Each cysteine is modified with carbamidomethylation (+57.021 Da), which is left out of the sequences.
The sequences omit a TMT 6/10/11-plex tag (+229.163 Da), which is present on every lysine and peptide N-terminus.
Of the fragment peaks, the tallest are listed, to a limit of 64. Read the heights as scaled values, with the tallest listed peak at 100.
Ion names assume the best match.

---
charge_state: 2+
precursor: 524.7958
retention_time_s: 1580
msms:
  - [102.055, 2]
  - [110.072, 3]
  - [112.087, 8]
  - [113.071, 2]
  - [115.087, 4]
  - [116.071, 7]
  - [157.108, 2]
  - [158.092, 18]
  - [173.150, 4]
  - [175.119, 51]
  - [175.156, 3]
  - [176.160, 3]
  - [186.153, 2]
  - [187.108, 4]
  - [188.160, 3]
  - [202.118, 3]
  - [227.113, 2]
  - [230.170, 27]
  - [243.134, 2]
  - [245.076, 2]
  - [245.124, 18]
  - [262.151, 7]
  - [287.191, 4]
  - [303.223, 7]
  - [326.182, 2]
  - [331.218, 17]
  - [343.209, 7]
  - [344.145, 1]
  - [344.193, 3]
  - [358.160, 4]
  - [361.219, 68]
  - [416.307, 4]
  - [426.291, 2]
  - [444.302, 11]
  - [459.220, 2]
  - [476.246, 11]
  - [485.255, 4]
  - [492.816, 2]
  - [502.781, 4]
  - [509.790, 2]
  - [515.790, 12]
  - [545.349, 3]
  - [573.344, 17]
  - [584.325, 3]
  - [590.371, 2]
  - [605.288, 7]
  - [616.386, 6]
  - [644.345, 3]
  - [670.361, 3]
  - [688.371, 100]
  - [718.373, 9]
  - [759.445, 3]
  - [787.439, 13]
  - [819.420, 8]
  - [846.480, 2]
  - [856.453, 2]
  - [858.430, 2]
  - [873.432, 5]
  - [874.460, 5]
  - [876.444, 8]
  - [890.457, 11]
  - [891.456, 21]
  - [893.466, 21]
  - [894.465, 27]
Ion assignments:
175.119: y1 +R
262.151: y2 +S
361.219: y3 +V
476.246: y4 +D
605.288: y5 +E
718.373: y6 +I
331.218: b1 +T
444.302: b2 +I
573.344: b3 +E
688.371: b4 +D
787.439: b5 +V
157.108: y1-H2O
158.092: y1-NH3
245.124: y2-NH3
343.209: y3-H2O
344.193: y3-NH3
459.220: y4-NH3
426.291: b2-H2O
670.361: b4-H2O
856.453: b6-H2O
303.223: a1
416.307: a2
545.349: a3
759.445: a5
515.790: precursor-H2O++
187.108: int. VS
243.134: int. IE
245.076: int. ED
344.145: int. EDV
358.160: int. IED
102.055: immonium E
112.087: immonium R-NH3
230.170: whole tag
Shortlist:
1) TIEDVSR: 0.99
Modifications: only the fixed ones; Formula: C41[13C]4H78N11[15N]O16; Precursor mass error: +0.7 ppm; Matched intensity: 72%; Protein: E3 ubiquitin-protein ligase UHRF (Uhrf2, A0ABK0LZ93); Location: 15-21; Stretches of unproven order: none

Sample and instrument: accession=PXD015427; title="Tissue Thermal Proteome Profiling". This one is from Rattus norvegicus. The sample was digested using trypsin. Instrument: Q Exactive (fragmentation by HCD).